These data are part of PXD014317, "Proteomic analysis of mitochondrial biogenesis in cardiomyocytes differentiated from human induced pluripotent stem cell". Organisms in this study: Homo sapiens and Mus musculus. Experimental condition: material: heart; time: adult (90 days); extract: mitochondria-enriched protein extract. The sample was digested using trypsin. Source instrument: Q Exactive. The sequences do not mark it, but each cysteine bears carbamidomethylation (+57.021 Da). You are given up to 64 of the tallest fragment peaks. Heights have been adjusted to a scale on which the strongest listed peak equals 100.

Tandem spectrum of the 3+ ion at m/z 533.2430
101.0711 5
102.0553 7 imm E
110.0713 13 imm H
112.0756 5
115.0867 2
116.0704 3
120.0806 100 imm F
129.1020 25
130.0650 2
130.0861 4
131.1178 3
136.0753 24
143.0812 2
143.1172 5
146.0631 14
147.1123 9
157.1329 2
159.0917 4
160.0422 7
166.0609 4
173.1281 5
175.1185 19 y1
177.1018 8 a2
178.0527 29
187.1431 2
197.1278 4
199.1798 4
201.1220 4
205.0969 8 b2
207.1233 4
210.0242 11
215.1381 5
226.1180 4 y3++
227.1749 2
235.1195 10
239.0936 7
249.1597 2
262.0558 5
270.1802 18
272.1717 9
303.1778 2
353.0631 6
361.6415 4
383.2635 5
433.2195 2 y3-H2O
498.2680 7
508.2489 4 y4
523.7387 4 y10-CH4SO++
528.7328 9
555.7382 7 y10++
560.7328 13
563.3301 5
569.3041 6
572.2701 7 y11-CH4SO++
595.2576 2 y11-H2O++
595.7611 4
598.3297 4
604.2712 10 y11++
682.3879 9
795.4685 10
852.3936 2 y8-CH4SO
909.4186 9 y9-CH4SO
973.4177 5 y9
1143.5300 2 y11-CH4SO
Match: FGSVPHGGFGM[Oxidation]GFER
Match confidence: 99%
PTMs: oxidation on M11; Formula: C72H100N20O20S; Error: -4.5 ppm; Backbone bonds with an ion: 7 of 14; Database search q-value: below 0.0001; Observed mass: 1596.707 Da